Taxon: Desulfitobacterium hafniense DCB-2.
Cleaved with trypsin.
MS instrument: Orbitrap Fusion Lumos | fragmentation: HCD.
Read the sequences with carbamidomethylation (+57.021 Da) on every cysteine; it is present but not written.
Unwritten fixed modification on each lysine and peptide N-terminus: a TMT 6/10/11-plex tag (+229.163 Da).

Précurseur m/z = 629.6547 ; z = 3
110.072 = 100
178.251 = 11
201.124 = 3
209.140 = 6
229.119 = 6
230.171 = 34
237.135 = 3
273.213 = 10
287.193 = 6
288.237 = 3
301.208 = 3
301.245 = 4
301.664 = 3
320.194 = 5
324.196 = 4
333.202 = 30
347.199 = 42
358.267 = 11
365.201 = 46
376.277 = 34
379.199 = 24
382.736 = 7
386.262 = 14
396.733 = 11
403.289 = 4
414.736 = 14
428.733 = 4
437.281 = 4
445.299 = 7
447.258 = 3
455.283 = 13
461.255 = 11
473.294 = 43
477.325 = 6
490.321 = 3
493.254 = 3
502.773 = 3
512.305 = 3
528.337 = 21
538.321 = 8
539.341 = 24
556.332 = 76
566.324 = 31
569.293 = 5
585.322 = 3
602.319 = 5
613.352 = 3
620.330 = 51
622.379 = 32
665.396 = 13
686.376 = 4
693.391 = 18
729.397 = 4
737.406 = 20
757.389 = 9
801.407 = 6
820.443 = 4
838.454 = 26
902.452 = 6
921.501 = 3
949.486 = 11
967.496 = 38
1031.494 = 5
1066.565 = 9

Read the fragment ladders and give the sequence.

The precursor sits at m/z 629.6547 with charge 3+, so the neutral mass is 1885.942 Da.

y ladder, starting at 19.018 for water plus a proton, read from the C-terminus:
y1 376.277: +357.259 = K(+229.16)
y2 539.341: +163.064 = Y
y3 686.376: +147.035 = M(+15.99)
y4 801.407: +115.031 = D
y5 902.452: +101.045 = T
y6 1031.494: +129.042 = E
Going from the last y ion to the whole peptide (MH+): 855.46 = a stretch that the mass alone does not identify

b series | from N-terminus | start H+ (1.007):
b1 287.193: +286.186 = G with the terminal +229.16
b2 386.262: +99.069 = V
b3 473.294: +87.032 = S
b4 620.330: +147.036 = M(+15.99)
b5 757.389: +137.059 = H

Given the precursor mass, the b ion at 757.389 and the y ion at 1031.494 break bonds that are 99.07 apart: V

The matched sequence, GVSM[+15.9949]HVETDM[+15.9949]YK, has a theoretical mass of 1885.932 Da.

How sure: 99%
Fragment matches: y(1) (376.28); y(2) (539.34); y(3) (686.38); y(4) (801.41); y(5) (902.45); y(6) (1031.49); b(1) (287.19); b(2) (386.26); b(3) (473.29); b(4) (620.33); b(5) (757.39); b(5)++ (379.20); b(6)++ (428.73); b(7)++ (493.25); y(3)-CH4SO (622.38); y(4)-CH4SO (737.41); y(7)-CH4SO (1066.57); b(3)-H2O (455.28); b(4)-CH4SO (556.33); b(4)-H2O (602.32); b(5)-CH4SO (693.39); b(6)-H2O (838.45); b(7)-CH4SO (921.50); b(7)-H2O (967.50); a(2) (358.27); a(3) (445.30); a(5) (729.40); int. VE-CO (201.12); int. HV-CO (209.14); int. VE (229.12); int. HV (237.14); Imm-H (110.07); tag ion (230.17)